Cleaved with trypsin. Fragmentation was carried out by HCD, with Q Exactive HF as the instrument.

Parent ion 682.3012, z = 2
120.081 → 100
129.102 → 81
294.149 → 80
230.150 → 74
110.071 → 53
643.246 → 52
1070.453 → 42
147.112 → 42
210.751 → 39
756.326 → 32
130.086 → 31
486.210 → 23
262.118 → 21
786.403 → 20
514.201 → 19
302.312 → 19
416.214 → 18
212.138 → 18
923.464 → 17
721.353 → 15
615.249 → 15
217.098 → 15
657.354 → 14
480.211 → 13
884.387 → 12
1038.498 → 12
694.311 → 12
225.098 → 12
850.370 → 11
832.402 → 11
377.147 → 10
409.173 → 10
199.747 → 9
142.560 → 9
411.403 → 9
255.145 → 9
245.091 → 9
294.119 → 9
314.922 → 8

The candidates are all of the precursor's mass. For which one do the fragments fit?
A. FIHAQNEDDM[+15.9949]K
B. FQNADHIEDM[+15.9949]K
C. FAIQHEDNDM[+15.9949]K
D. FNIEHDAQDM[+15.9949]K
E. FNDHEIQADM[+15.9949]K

E = FNDHEIQADM[+15.9949]K. Matched b and y ions stand at 4 for A, 4 for B, 4 for C, 6 for D and 12 for E.

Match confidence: 99%
Identified fragments: imm. H = 110.071 | imm. F = 120.081 | y1-H2O = 129.102 | y1-NH3 = 130.086 | y1 = 147.112 | y2-CH4SO = 230.150 | b2-NH3 = 245.091 | b2 = 262.118 | y2 = 294.149 | b3 = 377.147 | y3 = 409.173 | y4-CH4SO = 416.214 | y4 = 480.211 | a4 = 486.210 | b4 = 514.201 | a5 = 615.249 | b5 = 643.246 | y6-CH4SO = 657.354 | y6 = 721.353 | b6 = 756.326 | b7 = 884.387 | b9 = 1070.453